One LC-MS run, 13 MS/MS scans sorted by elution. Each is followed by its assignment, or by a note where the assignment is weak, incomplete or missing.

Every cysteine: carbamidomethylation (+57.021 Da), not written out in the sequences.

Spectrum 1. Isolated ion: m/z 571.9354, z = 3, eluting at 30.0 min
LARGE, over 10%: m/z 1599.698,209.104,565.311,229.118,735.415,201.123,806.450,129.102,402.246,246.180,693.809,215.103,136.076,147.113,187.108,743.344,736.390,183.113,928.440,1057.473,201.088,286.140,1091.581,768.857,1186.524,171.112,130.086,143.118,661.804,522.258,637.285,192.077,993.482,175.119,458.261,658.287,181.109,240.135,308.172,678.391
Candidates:
* VVEAM[+15.9949]ELSWDAYER: speculative, 25%
* LDEDEM[+15.9949]ASKWTLMK via the M+1 peak: speculative, 25%
Another sequence also explains some of the peaks.
Measured neutral mass: 1712.784 Da
Marked peaks under the best match: immonium Y 136.08, y1+ 175.12, y10++ 658.29, y11-CH4SO++ 661.80, y11++ 693.81
Further peaks fit a co-eluting peptide: AHVGEKGDIAGIYGAVR, charge 3, m/z 571.64; its peaks: b2+ 209.10, b3+ 308.17, y4+ 402.25, y5+ 565.31, y6+ 678.39, y7+ 735.42, y8+ 806.45, y11+ 1091.58

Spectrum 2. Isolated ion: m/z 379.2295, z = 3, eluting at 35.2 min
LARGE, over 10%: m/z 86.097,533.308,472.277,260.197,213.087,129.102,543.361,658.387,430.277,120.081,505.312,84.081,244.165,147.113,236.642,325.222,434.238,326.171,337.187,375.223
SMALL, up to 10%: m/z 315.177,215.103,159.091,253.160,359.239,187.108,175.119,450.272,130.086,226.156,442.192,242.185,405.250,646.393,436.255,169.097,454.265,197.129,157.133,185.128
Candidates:
* EPKPVLPDLK: good, 90%
Formula: C53H90N12O15
Share of listed intensity explained: 70%
Measured neutral mass: 1134.667 Da
Marked peaks: immonium K-NH3 84.08, immonium L/I 86.10, y1-H2O+ 129.10, y1-NH3+ 130.09, y1+ 147.11, b3-H2O++ 169.10, int PV 197.13, int PD 213.09, int PK 226.16, y4++ 236.64, y2-H2O+ 242.19, y2+ 260.20, int KPV 325.22, int LPD 326.17, b3-H2O+ 337.19, y3+ 375.22, b4-H2O+ 434.24, y4-H2O+ 454.27, y4+ 472.28, b5-H2O+ 533.31, b6-H2O+ 646.39
Further peaks fit a co-eluting peptide: VDIAALR, charge 2, m/z 379.23; its peaks: y1+ 175.12, b2+ 215.10, y3+ 359.24, y4+ 430.28, y5+ 543.36, y6+ 658.39

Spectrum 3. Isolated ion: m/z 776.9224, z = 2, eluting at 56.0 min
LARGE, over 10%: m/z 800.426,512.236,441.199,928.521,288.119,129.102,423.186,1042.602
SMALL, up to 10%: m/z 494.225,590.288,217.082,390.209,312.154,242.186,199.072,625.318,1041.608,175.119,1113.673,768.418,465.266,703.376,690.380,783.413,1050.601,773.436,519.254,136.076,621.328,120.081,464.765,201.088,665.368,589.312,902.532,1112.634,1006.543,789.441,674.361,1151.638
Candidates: unidentified
Measured neutral mass: 1551.830 Da

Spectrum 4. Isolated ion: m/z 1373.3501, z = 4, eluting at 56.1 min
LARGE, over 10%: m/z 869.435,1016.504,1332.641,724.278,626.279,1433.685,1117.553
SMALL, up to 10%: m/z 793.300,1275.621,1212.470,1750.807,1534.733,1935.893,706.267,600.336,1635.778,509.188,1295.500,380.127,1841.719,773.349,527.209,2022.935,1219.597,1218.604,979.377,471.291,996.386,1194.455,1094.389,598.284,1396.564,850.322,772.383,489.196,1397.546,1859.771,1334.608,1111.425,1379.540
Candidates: unassigned
Measured neutral mass: 5489.371 Da

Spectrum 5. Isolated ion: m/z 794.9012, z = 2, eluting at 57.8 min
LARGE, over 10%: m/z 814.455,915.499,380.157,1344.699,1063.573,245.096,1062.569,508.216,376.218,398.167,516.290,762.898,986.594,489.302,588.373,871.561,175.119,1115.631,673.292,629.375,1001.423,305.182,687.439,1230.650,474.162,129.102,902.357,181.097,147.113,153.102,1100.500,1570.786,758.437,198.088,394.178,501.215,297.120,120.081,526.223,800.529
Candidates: no reliable match
Measured neutral mass: 1587.788 Da

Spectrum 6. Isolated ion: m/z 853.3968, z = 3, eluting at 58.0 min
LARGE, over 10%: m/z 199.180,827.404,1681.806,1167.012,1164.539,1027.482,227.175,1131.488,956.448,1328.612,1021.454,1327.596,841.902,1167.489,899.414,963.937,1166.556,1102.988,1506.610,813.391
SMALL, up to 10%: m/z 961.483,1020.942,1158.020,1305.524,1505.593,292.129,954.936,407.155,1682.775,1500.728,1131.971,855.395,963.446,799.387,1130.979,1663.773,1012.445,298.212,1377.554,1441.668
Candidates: not identified
Measured neutral mass: 2557.169 Da

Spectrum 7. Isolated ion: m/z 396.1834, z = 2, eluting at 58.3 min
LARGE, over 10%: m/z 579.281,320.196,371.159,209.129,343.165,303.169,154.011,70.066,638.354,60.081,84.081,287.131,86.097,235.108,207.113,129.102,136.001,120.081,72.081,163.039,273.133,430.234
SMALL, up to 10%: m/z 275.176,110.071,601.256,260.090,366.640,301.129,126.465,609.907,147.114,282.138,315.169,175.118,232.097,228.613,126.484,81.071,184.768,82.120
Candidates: none found
Measured neutral mass: 790.352 Da

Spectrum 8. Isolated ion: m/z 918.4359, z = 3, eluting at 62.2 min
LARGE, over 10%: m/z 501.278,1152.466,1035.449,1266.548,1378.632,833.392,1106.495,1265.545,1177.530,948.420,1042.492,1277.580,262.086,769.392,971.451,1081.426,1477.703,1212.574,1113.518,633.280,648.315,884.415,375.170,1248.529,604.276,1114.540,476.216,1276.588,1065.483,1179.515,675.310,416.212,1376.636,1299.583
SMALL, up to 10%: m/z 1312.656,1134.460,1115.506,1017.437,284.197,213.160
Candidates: unknown
Measured neutral mass: 2752.286 Da

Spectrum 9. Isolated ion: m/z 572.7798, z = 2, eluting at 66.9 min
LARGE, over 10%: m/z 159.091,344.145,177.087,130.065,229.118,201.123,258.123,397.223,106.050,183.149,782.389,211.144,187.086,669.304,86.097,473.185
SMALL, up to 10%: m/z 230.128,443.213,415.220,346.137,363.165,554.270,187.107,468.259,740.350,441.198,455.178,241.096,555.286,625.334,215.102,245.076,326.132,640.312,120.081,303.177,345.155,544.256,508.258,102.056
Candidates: no peptide assigned
Measured neutral mass: 1143.545 Da

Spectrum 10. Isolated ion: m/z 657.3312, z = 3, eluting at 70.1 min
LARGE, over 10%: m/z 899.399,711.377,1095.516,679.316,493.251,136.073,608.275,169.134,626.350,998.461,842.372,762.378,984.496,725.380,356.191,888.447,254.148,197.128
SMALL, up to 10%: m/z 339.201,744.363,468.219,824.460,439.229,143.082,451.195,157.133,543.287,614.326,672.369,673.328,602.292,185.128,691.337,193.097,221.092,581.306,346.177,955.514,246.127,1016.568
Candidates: not identified
Measured neutral mass: 1968.972 Da
Some peaks fit a peptide that may have been co-isolated: TDPIQGLYVCLPANANPK, charge 3, m/z 657.67; its peaks: y5+ 543.29, y6+ 614.33, y7+ 711.38, b7+ 725.38, y8+ 824.46, b8+ 888.45, y9+ 984.50

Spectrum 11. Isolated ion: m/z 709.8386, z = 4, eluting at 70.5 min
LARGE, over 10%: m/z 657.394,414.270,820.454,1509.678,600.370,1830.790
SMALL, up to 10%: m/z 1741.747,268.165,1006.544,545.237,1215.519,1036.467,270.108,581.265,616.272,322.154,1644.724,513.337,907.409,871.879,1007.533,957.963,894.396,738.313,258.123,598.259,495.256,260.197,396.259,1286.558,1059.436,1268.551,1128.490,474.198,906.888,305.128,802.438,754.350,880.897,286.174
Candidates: unidentified
Measured neutral mass: 2835.325 Da

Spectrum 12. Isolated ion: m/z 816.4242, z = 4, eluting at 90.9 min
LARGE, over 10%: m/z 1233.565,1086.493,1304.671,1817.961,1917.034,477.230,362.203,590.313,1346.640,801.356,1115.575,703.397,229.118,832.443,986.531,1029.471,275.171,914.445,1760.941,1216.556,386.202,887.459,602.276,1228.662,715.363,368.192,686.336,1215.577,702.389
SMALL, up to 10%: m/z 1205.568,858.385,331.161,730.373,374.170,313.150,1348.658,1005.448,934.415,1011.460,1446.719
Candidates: unidentified
Measured neutral mass: 3261.668 Da
Some peaks fit a peptide that may have been co-isolated: DLAKEEDIDGFLVGGASLKPEFVEIINSKQ, charge 4, m/z 816.18; its peaks: b2+ 229.12, y2+ 275.17, y3+ 362.20, b6+ 686.34, b8+ 914.45, b9+ 1029.47, b10+ 1086.49, b11+ 1233.57, b12+ 1346.64

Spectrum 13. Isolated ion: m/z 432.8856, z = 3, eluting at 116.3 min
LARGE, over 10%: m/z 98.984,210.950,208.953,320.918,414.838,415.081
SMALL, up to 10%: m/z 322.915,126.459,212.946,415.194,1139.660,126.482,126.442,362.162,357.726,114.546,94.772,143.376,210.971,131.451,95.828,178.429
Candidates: unknown
Measured neutral mass: 1295.635 Da

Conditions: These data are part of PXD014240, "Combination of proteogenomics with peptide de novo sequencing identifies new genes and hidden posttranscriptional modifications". organism=Sordaria macrospora. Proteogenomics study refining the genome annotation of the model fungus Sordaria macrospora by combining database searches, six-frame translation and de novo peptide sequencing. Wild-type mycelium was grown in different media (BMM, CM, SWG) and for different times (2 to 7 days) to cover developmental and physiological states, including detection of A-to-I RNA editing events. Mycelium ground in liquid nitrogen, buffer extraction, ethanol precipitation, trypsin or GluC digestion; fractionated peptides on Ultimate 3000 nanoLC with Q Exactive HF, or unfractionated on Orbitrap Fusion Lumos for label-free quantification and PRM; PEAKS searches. Conditions of this sample: strain: R19027 (wild type); genotype: wild type; genome: PRJNA391581; material: mycelium; time: 7 days; medium: BMM liquid medium; method: trypsin digestion, pH 8. Enzyme: trypsin.